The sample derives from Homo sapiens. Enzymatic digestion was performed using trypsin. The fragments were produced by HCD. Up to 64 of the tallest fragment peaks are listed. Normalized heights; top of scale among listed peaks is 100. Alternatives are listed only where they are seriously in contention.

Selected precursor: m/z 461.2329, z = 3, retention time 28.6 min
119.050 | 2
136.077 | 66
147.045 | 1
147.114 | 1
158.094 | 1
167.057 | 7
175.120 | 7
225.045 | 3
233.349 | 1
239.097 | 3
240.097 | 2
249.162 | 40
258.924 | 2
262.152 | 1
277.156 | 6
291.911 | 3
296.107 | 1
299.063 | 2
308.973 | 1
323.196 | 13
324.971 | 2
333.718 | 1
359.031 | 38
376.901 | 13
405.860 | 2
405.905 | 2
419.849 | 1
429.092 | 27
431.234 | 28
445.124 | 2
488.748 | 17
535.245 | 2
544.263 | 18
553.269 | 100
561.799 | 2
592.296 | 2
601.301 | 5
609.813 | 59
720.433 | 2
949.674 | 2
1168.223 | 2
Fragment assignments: 175.120: y1, 262.152: y2, 323.196: y5 2+, 431.234: y7 2+, 488.748: y8 2+, 553.269: y9 2+, 609.813: y10 2+, 277.156: b2, 158.094: y1-NH3, 544.263: y9-H2O 2+, 601.301: y10-NH3 2+, 249.162: a2, 136.077: imm(Y)
ID: YLEDTDRNLSR, 99%
Mods: none | Elemental formula: C57H92N18O22 | Explained intensity: 74% | Bond coverage: 7 of 10 | Taxon: Homo sapiens | Stretches of unproven order: T5-D6, R7-L9